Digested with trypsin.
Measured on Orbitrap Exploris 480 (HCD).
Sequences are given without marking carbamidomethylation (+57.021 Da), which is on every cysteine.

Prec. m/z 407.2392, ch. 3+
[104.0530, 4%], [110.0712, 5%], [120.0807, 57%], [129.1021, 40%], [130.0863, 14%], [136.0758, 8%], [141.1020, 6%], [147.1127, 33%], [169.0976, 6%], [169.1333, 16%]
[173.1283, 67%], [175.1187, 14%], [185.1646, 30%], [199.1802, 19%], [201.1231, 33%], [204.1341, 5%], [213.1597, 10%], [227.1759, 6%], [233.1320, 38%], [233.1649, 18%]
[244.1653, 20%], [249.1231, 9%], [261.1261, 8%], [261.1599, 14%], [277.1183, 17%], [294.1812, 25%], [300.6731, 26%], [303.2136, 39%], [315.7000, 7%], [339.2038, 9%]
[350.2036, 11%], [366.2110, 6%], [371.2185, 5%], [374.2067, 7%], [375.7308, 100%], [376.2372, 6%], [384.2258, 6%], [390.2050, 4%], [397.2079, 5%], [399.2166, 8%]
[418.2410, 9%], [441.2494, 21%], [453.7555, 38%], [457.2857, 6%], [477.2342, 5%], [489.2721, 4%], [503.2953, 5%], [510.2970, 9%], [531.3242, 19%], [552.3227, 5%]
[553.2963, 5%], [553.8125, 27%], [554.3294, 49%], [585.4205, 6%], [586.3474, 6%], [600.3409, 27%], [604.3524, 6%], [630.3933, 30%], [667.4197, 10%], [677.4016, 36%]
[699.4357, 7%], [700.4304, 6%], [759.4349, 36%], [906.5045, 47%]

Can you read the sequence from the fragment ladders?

With a charge of 3+, the precursor at m/z 407.2392 amounts to 1218.696 Da as a neutral molecule.

Reading from the C-terminal end, the y series starts at water plus a proton (19.018):
y1 175.1187: +156.1009 = R
y2 303.2136: +128.0949 = K
y3 418.2410: +115.0274 = D
y4 531.3242: +113.0832 = L/I
y5 630.3933: +99.0691 = V
y6 759.4349: +129.0416 = E
y7 906.5045: +147.0696 = F
From the final y ion to the whole peptide (MH+): 313.20 = unidentified residues

Reading, N- to C-terminus: (313.20 Da)FEVLDKR (unresolved stretches are given as masses). Mass does not tell L from I, so L stands for either.

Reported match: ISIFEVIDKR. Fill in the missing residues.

313.20 Da is ISI, whose residues add up to 313.200.
The whole peptide comes to 1218.697 Da, against 1218.696 measured.

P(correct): 0.99
Fragment ions:
- imm. F, 120.0807
- a2, 173.1283
- y1, 175.1187
- b2, 201.1231
- y2, 303.2136
- y5²⁺, 315.7000
- y6-H2O²⁺, 371.2185
- int(IFE), 390.2050
- y3, 418.2410
- y7²⁺, 453.7555
- int(SIFE), 477.2342
- int(IFEV), 489.2721
- y8²⁺, 510.2970
- y4, 531.3242
- y9²⁺, 553.8125
- y5, 630.3933
- y6, 759.4349
- y7, 906.5045